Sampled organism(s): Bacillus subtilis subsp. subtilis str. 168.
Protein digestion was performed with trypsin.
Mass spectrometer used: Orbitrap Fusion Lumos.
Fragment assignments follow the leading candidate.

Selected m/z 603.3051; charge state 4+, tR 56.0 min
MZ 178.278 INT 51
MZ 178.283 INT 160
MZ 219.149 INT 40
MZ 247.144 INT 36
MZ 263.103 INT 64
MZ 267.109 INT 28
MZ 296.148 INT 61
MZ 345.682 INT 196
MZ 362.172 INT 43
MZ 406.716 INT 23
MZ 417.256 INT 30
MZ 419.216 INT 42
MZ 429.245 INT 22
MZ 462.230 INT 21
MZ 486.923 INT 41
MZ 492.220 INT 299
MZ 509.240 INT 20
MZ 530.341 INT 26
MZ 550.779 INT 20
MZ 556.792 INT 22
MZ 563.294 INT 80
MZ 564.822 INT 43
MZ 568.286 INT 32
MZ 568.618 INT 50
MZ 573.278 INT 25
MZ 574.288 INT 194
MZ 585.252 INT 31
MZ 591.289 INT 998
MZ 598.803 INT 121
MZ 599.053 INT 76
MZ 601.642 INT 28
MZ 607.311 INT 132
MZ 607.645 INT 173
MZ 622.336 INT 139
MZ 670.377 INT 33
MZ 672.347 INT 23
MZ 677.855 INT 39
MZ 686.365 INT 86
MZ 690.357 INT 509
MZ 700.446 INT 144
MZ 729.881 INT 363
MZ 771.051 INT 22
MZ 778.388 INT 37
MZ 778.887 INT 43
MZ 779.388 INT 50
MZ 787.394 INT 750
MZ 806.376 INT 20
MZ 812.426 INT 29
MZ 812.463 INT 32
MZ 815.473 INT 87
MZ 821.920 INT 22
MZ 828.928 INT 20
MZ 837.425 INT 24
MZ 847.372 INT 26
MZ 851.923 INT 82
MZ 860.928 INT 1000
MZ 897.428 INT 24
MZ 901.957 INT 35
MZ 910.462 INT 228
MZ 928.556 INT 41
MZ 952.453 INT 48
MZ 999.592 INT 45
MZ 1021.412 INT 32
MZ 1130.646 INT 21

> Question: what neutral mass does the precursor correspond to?
2409.191 Da, obtained as 4 × (m/z − 1.00728).

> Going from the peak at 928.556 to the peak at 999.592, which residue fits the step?
Observed difference: 71.036. Matching residue: alanine (A). Residue mass: 71.037.

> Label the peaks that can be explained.
y3 +NRK: 417.26
y4 +I: 530.34
y6 +GI: 700.45
y7 +D: 815.47
y8 +L: 928.56
y9 +A: 999.59
y10++ +E: 564.82
y11++ +D: 622.34
y12++ +Q: 686.37
y13++ +S: 729.88
y13+++: 486.92
y14++ +D: 787.39
y15++ +F: 860.93
y15+++: 574.29
y16++ +V: 910.46
y16+++: 607.31
b2 +HE: 267.11
b5 +GPA: 492.22
b6 +V: 591.29
b6++: 296.15
b7 +V: 690.36
b7++: 345.68
b8 +F: 837.43
b8++: 419.22
b9 +D: 952.45
y12-NH3++: 677.86
y14-H2O++: 778.39
y14-NH3++: 778.89
y15-H2O++: 851.92
y16-NH3++: 901.96
b6-H2O: 573.28
b7-H2O: 672.35
b16-NH3++: 847.37
a6: 563.29
precursor-H2O++++: 598.80
precursor-NH3++++: 599.05
internal VF-CO: 219.15
internal VF: 247.14
internal FD: 263.10
internal VFD: 362.17
y16+++ M+1: 607.65
y14-NH3++ M+1: 779.39

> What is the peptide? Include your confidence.
HEGPAVVFDSQDEALDGIINRK
How sure: 99%
Runners-up: none

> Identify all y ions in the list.
y3, y4, y6, y7, y8, y9, y10, y11, y12, y13, y14, y15 and y16.

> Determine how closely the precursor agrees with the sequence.
With a calculated m/z of 603.3054, the error comes to -0.5 ppm.